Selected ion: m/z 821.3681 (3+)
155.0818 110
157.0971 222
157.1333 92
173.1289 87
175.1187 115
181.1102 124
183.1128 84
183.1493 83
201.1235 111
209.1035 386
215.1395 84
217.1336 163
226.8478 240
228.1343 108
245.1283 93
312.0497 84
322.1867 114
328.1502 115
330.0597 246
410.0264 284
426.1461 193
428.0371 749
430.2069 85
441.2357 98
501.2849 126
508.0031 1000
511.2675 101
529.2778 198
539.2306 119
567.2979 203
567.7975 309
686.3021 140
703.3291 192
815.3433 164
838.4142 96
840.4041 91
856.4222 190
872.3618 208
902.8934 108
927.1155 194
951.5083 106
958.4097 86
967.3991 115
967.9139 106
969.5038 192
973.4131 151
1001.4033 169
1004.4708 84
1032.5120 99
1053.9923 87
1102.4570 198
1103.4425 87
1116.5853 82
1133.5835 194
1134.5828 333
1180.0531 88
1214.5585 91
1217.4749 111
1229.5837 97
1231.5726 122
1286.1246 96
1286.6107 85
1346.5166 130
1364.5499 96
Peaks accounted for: b2 = 157.0971, b3 = 228.1343, int PTE = 328.1502, int PTEL = 441.2357, a6 = 501.2849, b6-H2O = 511.2675, b6 = 529.2778, int PTELFD = 703.3291, y4 = 815.3433, b9-H2O = 838.4142, b9 = 856.4222, y14-H2O²⁺ = 958.4097, y14²⁺ = 967.3991, b10 = 969.5038, y6 = 1001.4033, y7 = 1102.4570, b11 = 1116.5853, y9 = 1346.5166
Potential peptides:
- VGAGPFPTELFDETGEFLC(+305.07)K | 0.40
Measured neutral mass: 2461.082 Da

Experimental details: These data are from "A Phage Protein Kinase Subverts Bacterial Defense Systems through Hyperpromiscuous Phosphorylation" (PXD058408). The sample was prepared from Escherichia coli. Experimental condition: material: cells. Peptides were produced with trypsin as the protease. Tandem mass spectra were obtained by HCD.